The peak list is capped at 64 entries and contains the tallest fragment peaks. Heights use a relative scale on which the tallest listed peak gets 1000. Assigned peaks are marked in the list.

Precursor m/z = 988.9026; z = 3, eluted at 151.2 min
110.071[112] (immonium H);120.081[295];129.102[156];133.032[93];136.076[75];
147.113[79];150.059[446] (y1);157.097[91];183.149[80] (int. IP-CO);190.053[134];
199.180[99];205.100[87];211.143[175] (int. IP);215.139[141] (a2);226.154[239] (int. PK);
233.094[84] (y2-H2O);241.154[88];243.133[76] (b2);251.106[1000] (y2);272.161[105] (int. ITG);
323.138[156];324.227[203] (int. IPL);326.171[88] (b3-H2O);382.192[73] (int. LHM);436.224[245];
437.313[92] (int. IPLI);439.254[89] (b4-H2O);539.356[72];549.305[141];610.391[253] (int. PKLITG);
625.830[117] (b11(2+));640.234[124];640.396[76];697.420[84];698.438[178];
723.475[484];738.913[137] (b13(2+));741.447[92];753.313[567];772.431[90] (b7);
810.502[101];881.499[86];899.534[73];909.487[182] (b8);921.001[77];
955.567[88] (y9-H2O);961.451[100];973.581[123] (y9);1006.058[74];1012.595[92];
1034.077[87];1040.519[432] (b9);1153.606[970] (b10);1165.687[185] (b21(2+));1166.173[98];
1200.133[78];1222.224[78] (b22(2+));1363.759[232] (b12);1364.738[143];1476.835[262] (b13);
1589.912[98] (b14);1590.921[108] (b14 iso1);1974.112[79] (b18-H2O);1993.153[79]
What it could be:
1. ELTLMALHMIPLILLTTSPKLITGLTM (confident)
Chemical formula: C136H238N30O36S3 | Calculated monoisotopic mass: 2963.6877 Da | Precursor mass error: -0.6 ppm | Intensity explained: 59% | Bond coverage: 14 of 26 | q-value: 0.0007 | Neutral mass: 2963.686 Da | Order not fixed by the main ion series: E1-L2, T3-L7, L15-S18, P19-L21, T23-L25

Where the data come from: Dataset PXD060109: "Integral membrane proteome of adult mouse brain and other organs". The sample was prepared from Mus musculus. Sample conditions: genotype: wild type; material: heart; extract: integral membrane fraction (carbonate-extracted); time: adult. Protease: trypsin.